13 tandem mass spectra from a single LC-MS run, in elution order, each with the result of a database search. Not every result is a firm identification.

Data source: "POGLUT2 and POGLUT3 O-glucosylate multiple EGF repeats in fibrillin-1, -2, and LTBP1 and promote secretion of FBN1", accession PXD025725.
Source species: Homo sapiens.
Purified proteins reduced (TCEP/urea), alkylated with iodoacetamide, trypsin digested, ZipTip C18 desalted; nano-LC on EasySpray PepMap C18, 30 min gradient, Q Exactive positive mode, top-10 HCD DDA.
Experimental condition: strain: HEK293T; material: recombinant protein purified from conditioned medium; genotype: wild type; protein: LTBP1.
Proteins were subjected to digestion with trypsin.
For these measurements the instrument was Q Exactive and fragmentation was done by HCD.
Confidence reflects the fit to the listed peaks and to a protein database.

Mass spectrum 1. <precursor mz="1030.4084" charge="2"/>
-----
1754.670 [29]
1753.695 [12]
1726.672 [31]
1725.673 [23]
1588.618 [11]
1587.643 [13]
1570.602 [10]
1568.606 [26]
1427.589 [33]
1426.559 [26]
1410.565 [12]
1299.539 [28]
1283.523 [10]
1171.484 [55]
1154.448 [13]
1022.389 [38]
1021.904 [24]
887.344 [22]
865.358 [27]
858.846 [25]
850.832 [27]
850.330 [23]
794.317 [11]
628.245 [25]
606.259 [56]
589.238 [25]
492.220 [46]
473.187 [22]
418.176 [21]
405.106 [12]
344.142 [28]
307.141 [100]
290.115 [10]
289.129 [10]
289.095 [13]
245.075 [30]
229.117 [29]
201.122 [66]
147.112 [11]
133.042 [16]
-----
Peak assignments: no assignments
Candidate: not identified

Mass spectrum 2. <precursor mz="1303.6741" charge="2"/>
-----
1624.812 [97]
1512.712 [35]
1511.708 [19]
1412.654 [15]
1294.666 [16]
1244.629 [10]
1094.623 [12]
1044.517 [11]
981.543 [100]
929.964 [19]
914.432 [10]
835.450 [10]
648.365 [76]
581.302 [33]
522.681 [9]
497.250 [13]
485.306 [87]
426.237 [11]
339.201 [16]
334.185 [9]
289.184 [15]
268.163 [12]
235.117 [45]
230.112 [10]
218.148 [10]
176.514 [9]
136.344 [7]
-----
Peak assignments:
218.148  y2 +AK
289.184  y3 +A
485.306  y5 +PV
648.365  y6 +Y
981.543  y9 +PHV
1094.623  y10 +I
230.112  b2 +TQ
581.302  b5 +TIH
1412.654  b12
1511.708  b13 +V
1624.812  b14 +I
929.964  b16^2 +PH
426.237  b4-H2O
914.432  b8-H2O
1294.666  precursor-NH3^2
235.117  internal-PH
268.163  internal-PVA
334.185  internal-PHV
339.201  internal-PVAA
497.250  internal-PHVY
1512.712  b13 M+1
Candidate: TQTIHSTYSHQQVIPHVYPVAAK selected as M+1
ID confidence: 0.90
Lower-ranked matches: none in contention
Chemical formula: C118H181N33O34 | Monoisotopic mass: 2604.3449 Da | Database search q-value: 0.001

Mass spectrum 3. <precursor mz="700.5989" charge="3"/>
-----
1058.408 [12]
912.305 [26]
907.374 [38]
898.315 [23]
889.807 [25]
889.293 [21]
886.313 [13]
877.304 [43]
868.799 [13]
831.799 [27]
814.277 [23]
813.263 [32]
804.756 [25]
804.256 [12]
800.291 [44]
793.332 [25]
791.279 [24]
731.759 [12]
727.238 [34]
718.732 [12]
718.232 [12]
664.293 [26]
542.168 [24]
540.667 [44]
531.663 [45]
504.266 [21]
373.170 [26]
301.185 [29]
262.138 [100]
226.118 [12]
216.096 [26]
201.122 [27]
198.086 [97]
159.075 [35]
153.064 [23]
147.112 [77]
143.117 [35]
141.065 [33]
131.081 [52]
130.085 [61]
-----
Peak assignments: no assignments
Candidate: no peptide assigned

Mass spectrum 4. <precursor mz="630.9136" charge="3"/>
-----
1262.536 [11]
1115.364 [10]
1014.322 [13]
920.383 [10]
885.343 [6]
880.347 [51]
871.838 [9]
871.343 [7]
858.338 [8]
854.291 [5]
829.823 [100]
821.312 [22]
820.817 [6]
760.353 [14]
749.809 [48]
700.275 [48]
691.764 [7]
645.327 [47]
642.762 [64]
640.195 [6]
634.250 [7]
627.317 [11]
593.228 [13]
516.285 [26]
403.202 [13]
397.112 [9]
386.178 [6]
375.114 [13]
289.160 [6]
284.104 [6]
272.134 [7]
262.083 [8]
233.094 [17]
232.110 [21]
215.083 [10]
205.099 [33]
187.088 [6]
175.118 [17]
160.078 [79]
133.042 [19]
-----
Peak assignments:
175.118  y1 +R
289.160  y2 +N
403.202  y3 +N
516.285  y4 +L
645.327  y5 +E
760.353  y6 +D
920.383  y7 +C(+57.02)
1262.536  y10 +VNE
700.275  y11^2 +D(+21.98)
749.809  y12^2 +V
829.823  y13^2 +C(+57.02)
880.347  y14^2 +T
233.094  b2 +MT
272.134  y2-NH3
386.178  y3-NH3
627.317  y5-H2O
691.764  y11-NH3^2
820.817  y13-H2O^2
821.312  y13-NH3^2
871.343  y14-H2O^2
871.838  y14-NH3^2
215.083  b2-H2O
375.114  b3-H2O
205.099  a2
262.083  internal-TC(+57.02)
397.112  internal-C(+57.02)VD(+21.98)
133.042  imm. C(cam)
Candidate: MTC(+57.02)VDVNEC(+57.02)DELNNR and a sodium ion in place of a proton (+21.982 Da), position not fixed by the fragments
ID confidence: 0.90
Lower-ranked matches: none in contention

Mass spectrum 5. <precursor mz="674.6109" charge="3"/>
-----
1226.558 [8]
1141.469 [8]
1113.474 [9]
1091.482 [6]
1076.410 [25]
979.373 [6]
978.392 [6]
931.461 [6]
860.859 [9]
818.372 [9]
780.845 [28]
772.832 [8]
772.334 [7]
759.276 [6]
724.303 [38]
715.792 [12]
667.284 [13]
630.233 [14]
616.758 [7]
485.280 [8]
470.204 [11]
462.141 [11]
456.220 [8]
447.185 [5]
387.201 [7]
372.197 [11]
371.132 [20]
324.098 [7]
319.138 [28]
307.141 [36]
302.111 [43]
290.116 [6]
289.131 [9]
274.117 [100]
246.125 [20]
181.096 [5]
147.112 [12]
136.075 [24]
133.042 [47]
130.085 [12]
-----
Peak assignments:
147.112  y1 +K
307.141  y2 +C(+57.02)
470.204  y3 +Y
630.233  y4 +C(+57.02)
759.276  y5 +E
1076.410  y8 +PGY
616.758  y9^2 +R
667.284  y10^2 +T
724.303  y11^2 +N
780.845  y12^2 +L
860.859  y13^2 +C(+57.02)
302.111  b3 +N(-17.03)GF
462.141  b4 +C(+57.02)
130.085  y1-NH3
289.131  y2-H2O
290.116  y2-NH3
371.132  y5-H2O^2
715.792  y11-NH3^2
772.334  y12-NH3^2
274.117  a3
324.098  internal-C(+57.02)Y
372.197  internal-NTR
447.185  internal-PGYE
485.280  internal-LNTR
133.042  imm. C(cam)
136.075  imm. Y
772.832  y12-NH3^2 M+1
Candidate: N(-17.03)GFC(+57.02)LNTRPGYEC(+57.02)YC(+57.02)K
ID confidence: 0.70
Lower-ranked matches: none in contention

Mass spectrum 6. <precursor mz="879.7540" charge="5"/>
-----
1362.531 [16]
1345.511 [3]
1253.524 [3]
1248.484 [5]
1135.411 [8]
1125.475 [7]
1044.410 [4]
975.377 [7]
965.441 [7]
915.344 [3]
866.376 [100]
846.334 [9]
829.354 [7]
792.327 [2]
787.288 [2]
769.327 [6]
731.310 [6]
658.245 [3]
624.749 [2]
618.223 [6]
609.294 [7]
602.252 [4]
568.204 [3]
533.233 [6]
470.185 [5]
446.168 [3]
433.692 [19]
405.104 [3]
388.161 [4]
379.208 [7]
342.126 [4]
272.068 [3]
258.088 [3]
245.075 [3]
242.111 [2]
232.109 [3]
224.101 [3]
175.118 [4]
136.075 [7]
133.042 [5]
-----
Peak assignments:
175.118  y1 +R
379.208  y3 +GF
609.294  y5 +TE
769.327  y6 +C(+57.02)
866.376  y7 +P
433.692  y7^2
965.441  y8 +V
1125.475  y9 +C(+57.02)
1253.524  y10 +Q
829.354  y14^2
618.223  b5
731.310  b6 +I
846.334  b7 +D
975.377  b8 +E
1135.411  b9 +C(+57.02)
568.204  b9^2
1248.484  b10 +L
624.749  b10^2
1362.531  b11 +N
1345.511  b11-NH3
224.101  internal-SPG-H2O
242.111  internal-SPG
245.075  internal-ED
258.088  internal-C(+57.02)P
342.126  internal-PDE
388.161  internal-C(+57.02)LN
405.104  internal-C(+57.02)ED
446.168  internal-PSTC(+57.02)
470.185  internal-PDEQ
533.233  internal-PGSYQ
658.245  internal-PSTC(+57.02)PD
133.042  imm. C(cam)
136.075  imm. Y
Candidate: GRC(+57.02)EDIDEC(+57.02)LNPSTC(+57.02)PDEQC(+57.02)VNSPGSYQC(+57.02)VPC(+57.02)TEGFR selected as M+1
ID confidence: 0.90
Lower-ranked matches: none in contention
Chemical formula: C175H269N53O68S6 | Monoisotopic mass: 4392.7545 Da | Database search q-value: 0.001

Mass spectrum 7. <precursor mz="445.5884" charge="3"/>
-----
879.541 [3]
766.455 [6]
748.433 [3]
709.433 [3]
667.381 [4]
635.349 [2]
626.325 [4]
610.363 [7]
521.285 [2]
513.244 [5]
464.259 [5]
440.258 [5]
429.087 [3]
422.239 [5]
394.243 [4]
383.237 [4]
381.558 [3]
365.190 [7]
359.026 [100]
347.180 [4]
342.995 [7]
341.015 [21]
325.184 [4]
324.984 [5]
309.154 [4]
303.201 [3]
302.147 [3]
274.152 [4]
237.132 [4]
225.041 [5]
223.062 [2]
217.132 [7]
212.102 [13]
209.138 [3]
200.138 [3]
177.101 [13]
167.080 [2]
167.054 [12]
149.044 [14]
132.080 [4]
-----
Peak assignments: no assignments
Candidate: none found

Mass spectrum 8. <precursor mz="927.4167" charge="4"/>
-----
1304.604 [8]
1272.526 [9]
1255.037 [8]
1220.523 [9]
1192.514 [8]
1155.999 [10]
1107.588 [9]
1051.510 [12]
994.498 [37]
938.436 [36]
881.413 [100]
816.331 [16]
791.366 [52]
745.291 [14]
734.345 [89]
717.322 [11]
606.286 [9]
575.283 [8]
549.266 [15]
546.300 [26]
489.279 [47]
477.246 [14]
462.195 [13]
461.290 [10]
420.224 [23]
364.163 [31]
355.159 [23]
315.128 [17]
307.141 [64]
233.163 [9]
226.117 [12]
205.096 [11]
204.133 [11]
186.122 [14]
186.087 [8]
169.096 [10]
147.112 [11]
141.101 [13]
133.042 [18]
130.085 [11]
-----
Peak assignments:
147.112  y1 +K
307.141  y2 +C(+57.02)
420.224  y3 +I
549.266  y4 +E
734.345  y6 +GQ
881.413  y7 +F
994.498  y8 +L
1107.588  y9 +L
186.122  b2 +GK
489.279  b5 +GFV
1304.604  b14
1155.999  b23^2
1220.523  b24^2 +E
130.085  y1-NH3
717.322  y6-NH3
169.096  b2-NH3
226.117  b3-NH3
186.087  internal-GQ
205.096  internal-GF
315.128  internal-GQE
355.159  internal-PAGE
462.195  internal-FGQE
133.042  imm. C(cam)
Candidate: GKGFVPAGESSSEAGGENYK(+57.02)DADEC(+57.02)LLFGQEIC(+57.02)K
ID confidence: 0.20
Lower-ranked matches: GKGFVPAGESSSEAGGE(+57.02)NYKDADEC(+57.02)LLFGQEIC(+57.02)K, 0.05
The doubt is over which residue is modified.

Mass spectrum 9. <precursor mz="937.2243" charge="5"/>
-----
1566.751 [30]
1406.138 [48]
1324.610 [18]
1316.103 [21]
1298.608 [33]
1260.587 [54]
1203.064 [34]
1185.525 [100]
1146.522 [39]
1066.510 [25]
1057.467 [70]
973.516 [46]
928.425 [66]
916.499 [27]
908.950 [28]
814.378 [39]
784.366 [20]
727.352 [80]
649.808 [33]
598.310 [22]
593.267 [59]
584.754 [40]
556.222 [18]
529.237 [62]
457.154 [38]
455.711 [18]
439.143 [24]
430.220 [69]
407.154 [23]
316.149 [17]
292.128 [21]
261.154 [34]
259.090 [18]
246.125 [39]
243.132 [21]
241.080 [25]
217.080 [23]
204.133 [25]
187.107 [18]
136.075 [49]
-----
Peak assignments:
204.133  y1 +K(+57.02)
261.154  y2 +G
973.516  y8
1566.751  y13
908.950  y15^2 +HL
1066.510  y17^2 +WE
1146.522  y18^2 +C(+57.02)
1203.064  y19^2 +L
1260.587  y20^2 +D
1324.610  y21^2 +Q
1406.138  y22^2 +Y
430.220  b3 +C(+57.02)IR
598.310  b5 +PA
727.352  b6 +E
814.378  b7 +S
928.425  b8 +N
1057.467  b9 +E
529.237  b9^2
1185.525  b10 +Q
593.267  b10^2
1298.608  b11 +I
649.808  b11^2
187.107  y1-NH3
1316.103  y21-NH3^2
455.711  b8-H2O^2
584.754  b10-NH3^2
246.125  a2
217.080  internal-ES
241.080  internal-EE-H2O
243.132  internal-IE
259.090  internal-EE
292.128  internal-YQ
316.149  internal-TDV
407.154  internal-YQD
136.075  imm. Y
Candidate: C(+57.02)IRPAESNEQIEETDVYQDLC(+57.02)WEHLSDEYVC(+57.02)SRPLVGK(+57.02)
ID confidence: 0.25
Lower-ranked matches: C(+57.02)IRPAESNEQIEETDVYQDLC(+57.02)WEHLSDE(+57.02)YVC(+57.02)SRPLVGK, 0.05
The doubt is over which residue is modified.

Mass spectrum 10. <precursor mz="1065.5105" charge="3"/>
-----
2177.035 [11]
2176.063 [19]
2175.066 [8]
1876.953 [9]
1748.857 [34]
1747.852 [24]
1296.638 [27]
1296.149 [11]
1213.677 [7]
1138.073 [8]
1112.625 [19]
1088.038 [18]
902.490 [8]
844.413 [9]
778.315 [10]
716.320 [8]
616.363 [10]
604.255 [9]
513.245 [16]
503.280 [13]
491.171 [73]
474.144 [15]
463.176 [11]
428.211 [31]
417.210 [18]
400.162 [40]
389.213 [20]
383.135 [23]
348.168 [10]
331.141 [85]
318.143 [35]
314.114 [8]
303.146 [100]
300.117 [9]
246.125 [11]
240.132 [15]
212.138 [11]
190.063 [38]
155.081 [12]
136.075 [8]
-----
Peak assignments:
503.280  y4
616.363  y5 +L
902.490  y8 +NTA
1112.625  y10 +PL
1213.677  y11 +T
1747.852  y15
2175.066  y19
1088.038  y19^2
1296.149  y23^2
331.141  b2 +(+57.02)-C(+57.02)L
491.171  b3 +C(+57.02)
604.255  b4 +L
190.063  a1
303.146  a2
463.176  a3
155.081  internal-PG
300.117  internal-PSD
318.143  internal-PGY
417.210  internal-PGYV
428.211  internal-PSDK
136.075  imm. Y
1748.857  y15 M+1
2176.063  y19 M+1
Candidate: (+57.02)-C(+57.02)LC(+57.02)LPGYVPSDKPNYC(+57.02)TPLNTALNLEK
ID confidence: 0.35
Lower-ranked matches: none in contention

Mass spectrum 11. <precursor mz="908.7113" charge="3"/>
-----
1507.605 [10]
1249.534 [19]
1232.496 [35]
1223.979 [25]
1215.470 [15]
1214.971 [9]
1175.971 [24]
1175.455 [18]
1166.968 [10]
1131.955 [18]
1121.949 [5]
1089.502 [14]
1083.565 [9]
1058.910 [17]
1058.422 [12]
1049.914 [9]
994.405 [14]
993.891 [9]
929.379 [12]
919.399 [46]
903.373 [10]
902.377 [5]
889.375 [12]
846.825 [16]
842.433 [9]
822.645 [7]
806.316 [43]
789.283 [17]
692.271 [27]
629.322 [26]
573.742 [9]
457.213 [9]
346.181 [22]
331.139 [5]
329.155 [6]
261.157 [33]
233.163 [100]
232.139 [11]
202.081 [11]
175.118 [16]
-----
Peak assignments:
175.118  y1 +R
232.139  y2 +G
346.181  y3 +N
692.271  y6 +GC(+57.02)E
806.316  y7 +N
919.399  y8 +L
1089.502  y10 +GI
1249.534  y11 +C(+57.02)
929.379  y16^2
993.891  y17^2 +E
1058.422  y18^2 +E
1131.955  y19^2 +F
1175.455  y20^2 +S
1232.496  y21^2 +N
261.157  b2 +FL
329.155  y3-NH3
457.213  y4-H2O
789.283  y7-NH3
902.377  y8-NH3
1049.914  y18-NH3^2
1166.968  y20-NH3^2
1223.979  y21-NH3^2
233.163  a2
202.081  internal-NS
331.139  internal-C(+57.02)GI
Candidate: FLNSFEELQAEEC(+57.02)GILNGC(+57.02)ENGR, carrying a calcium ion in place of two protons (+37.947 Da) at an undetermined site
ID confidence: 0.90
Lower-ranked matches: none in contention

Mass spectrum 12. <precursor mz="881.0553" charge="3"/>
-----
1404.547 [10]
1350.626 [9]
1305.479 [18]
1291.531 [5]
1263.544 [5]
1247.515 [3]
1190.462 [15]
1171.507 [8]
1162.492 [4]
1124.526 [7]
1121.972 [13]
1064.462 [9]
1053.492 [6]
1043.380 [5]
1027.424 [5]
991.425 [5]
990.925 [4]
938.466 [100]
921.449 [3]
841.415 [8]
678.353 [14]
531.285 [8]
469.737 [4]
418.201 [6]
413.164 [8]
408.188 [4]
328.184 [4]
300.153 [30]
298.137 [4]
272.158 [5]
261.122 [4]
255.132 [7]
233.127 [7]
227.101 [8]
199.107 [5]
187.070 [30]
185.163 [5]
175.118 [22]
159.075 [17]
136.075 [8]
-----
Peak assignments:
175.118  y1 +R
418.201  y3 +QD
531.285  y4 +I
678.353  y5 +F
841.415  y6 +Y
938.466  y7 +P
469.737  y7^2
1053.492  y8 +D
1124.526  y9 +A
1350.626  y11 +PE
990.925  y16^2
1064.462  y17^2 +F
1121.972  y18^2 +D
1171.507  y19^2 +V
187.070  b2 +DA
300.153  b3 +L
1027.424  b9
1291.531  b11 +YT
1162.492  y19-H2O^2
159.075  a2
272.158  a3
1263.544  a11
199.107  internal-TP
227.101  internal-PE
233.127  internal-PY-CO
261.122  internal-PY
298.137  internal-PEA
328.184  internal-LVD
408.188  internal-PYF
413.164  internal-PEAD
136.075  imm. Y
991.425  y16^2 M+1
Candidate: DALVDFSEQYTPEADPYFIQDR plus a sodium ion in place of a proton (+21.982 Da), site not determined
ID confidence: 0.90
Lower-ranked matches: none in contention

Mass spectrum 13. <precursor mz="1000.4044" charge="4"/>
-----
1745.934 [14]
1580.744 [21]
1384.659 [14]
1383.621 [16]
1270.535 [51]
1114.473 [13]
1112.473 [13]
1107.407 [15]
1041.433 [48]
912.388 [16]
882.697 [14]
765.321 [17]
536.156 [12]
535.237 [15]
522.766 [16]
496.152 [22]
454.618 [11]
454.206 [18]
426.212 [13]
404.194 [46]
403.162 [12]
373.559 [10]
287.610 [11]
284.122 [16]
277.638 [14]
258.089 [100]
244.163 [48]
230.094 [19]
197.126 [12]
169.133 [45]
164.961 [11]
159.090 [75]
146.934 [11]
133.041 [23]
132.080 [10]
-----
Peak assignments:
244.163  y2 +PK
404.194  y3 +C(+57.02)
535.237  y4 +M
765.321  y6 +TE
912.388  y7 +F
1041.433  y8 +E
1112.473  y9 +A
1270.535  y11 +GT
1383.621  y12 +L
169.133  internal-PV-CO
197.126  internal-PV
230.094  internal-PC(+57.02)-CO
258.089  internal-PC(+57.02)
403.162  internal-C(+57.02)EI
454.206  internal-PC(+57.02)PV
133.041  imm. C(cam)
159.090  imm. W
Candidate: QEC(+57.02)C(+57.02)C(+57.02)TSGVGWGDNC(+57.02)EIFPC(+57.02)PVLGTAEFTEMC(+57.02)PK selected as M+2
ID confidence: 0.90
Lower-ranked matches: none in contention
Chemical formula: C166H250N44O57S7 | Monoisotopic mass: 3995.6061 Da | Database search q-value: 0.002